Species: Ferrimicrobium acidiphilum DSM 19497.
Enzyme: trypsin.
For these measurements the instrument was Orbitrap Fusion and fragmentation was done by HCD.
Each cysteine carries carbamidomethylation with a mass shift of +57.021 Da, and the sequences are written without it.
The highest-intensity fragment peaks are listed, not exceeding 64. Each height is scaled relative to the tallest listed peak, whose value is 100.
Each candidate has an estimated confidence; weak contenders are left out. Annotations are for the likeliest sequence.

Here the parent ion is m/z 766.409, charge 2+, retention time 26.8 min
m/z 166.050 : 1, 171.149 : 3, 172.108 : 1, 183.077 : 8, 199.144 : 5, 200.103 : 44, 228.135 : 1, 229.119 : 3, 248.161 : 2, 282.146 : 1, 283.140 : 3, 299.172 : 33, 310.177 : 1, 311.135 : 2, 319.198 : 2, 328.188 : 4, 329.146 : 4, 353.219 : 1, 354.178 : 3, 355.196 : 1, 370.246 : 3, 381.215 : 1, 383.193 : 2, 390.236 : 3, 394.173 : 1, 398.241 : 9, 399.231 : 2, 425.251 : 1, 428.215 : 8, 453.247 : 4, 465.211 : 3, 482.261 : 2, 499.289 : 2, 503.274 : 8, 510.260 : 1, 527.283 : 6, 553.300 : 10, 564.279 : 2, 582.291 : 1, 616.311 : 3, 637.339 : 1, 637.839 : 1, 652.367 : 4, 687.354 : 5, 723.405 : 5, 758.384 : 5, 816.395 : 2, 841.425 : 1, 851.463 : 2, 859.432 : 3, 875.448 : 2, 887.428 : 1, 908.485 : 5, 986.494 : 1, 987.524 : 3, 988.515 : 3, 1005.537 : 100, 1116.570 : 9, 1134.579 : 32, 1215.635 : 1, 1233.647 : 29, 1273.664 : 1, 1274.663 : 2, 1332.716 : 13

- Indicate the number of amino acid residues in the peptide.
  Residues: 15.

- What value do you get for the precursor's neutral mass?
  1530.803 Da = 2 × (m/z − 1.00728).

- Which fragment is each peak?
  1005.537 → y10
200.103 → b2
299.172 → b3
1134.579 → y11
1233.647 → y12
1332.716 → y13
553.300 → y5
1116.570 → y11-H2O
398.241 → b4
503.274 → y10 2+
183.077 → b2-NH3
527.283 → b5
723.405 → y7
908.485 → y9
199.144 → internal-VV
652.367 → y6
453.247 → internal-PGQAV
328.188 → internal-VVE
616.311 → internal-PGQAVY
370.246 → a4
390.236 → y4
987.524 → y10-H2O
988.515 → y10-NH3
171.149 → internal-VV-CO
354.178 → internal-PGQA
229.119 → internal-VE
283.140 → internal-PGQ
499.289 → a5
319.198 → y3
851.463 → y8
248.161 → y2
383.193 → internal-VEPG
381.215 → b4-NH3
282.146 → b3-NH3
510.260 → b5-NH3
310.177 → internal-VVE-H2O
172.108 → a2
228.135 → internal-QV
1215.635 → y12-H2O

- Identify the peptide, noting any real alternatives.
  AQVVEPGQAVYAATK, probability 99%

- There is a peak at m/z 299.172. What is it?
  The signal at m/z 299.172 corresponds to b3, namely the first 3 residues (AQV), charge 1+.

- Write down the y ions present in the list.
  y2, y3, y4, y5, y6, y7, y8, y9, y10, y11, y12 and y13.

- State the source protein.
  3-oxoacyl-[acyl-carrier-protein] reductase FabG (fabG4, A0A0D8FQT8), residues 143 to 157.

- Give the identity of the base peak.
  That peak, m/z 1005.537, is y10: the last 10 residues (PGQAVYAATK), charge 1+.